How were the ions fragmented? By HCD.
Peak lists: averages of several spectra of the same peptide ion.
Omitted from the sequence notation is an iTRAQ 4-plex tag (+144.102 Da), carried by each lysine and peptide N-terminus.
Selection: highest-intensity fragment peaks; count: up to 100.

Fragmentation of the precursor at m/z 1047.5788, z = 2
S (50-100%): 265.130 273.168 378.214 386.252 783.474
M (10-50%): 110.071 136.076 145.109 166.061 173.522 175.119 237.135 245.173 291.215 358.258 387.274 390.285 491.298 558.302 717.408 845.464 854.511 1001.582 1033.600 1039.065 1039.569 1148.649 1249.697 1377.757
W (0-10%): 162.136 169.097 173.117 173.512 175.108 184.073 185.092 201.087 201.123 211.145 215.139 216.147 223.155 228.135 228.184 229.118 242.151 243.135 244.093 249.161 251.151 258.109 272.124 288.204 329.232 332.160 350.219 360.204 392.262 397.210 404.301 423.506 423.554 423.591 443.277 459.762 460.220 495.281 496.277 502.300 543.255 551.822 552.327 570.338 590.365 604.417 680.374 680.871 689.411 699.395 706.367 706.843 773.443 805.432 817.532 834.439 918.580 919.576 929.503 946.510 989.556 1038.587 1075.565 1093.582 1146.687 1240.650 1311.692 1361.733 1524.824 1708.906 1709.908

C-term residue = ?
Arginine, written R.

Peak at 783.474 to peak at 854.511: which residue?
The difference is 71.037, which corresponds to alanine (A), residue mass 71.037.

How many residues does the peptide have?
Peptide length = 17 residues.

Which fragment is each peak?
145.109 intact tag
169.097 int. AP
175.119 y1
185.092 int. PS
201.123 int. LD-CO
211.145 int. LP
229.118 int. LD
245.173 a1
273.168 b1
288.204 y2
332.160 int. PSF
358.258 a2
386.252 b2
387.274 y3
397.210 int. PALD
460.220 int. PSFQ
496.277 int. PALDV
502.300 y4
552.327 b4-H2O
570.338 b4
680.374 y12-H2O 2+
680.871 y12-NH3 2+
689.411 a5
699.395 b5-H2O
717.408 b5
783.474 y7
845.464 b6
854.511 y8
946.510 b7
1001.582 y9
1039.065 p-NH3 2+
1039.569 p-NH3 2+ isotope
1075.565 b8-H2O
1093.582 b8
1148.649 y10
1240.650 b9
1249.697 y11
1311.692 b10
1377.757 y12
1524.824 y13
1708.906 y15
1709.908 y15 isotope

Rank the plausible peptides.
QLPSFQTFFAPALDVIR, 99%

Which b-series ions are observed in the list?
b1, b2, b4, b5, b6, b7, b8, b9 and b10.

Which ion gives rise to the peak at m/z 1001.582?
The ion y9 accounts for m/z 1001.582: the last 9 residues (FAPALDVIR), charge 1+.

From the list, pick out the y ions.
y1, y2, y3, y4, y7, y8, y9, y10, y11, y12, y13 and y15.